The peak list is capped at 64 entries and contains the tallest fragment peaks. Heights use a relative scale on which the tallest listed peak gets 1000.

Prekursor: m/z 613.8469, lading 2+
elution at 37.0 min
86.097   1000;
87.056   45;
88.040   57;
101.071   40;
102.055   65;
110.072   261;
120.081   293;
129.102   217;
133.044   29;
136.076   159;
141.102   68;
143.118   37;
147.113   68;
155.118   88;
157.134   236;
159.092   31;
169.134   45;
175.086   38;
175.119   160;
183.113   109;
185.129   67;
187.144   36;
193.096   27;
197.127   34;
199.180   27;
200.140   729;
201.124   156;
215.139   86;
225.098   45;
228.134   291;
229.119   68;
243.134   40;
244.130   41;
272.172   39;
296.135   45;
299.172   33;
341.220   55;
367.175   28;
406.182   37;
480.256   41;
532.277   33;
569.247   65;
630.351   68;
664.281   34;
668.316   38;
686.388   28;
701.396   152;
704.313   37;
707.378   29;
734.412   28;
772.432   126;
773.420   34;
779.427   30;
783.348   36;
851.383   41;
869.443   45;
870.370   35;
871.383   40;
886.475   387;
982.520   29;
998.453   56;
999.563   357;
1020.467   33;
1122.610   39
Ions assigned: 86.097 immonium L/I; 87.056 a1; 102.055 immonium E; 175.119 y1; 200.140 a2; 201.124 internal-EV-CO; 228.134 b2; 229.119 internal-EV; 299.172 internal-LNA; 341.220 b3; 630.351 y5; 701.396 y6; 772.432 y7; 869.443 y8-NH3; 886.475 y8; 999.563 y9
Call: NILNAANEVIR
Estimated probability: 0.99
Modifications: none
Formula: C52H91N17O17
Monoisotopic mass: 1225.6779 Da
Intensity explained: 55%
Backbone bonds with an ion: 6 of 10
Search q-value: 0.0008
Protein: ATP-dependent DNA helicase (ANACAC_03698, B0MJ86)
Position in protein: 286-296

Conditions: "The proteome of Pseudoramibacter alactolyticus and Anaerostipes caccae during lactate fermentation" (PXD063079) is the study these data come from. Organisms in this study: Anaerostipes caccae and Pseudoramibacter alactolyticus. Experimental condition: material: cells; time: mid-exponential phase. Protein cleavage by trypsin. MS2 spectra: HCD, acquired on Q Exactive.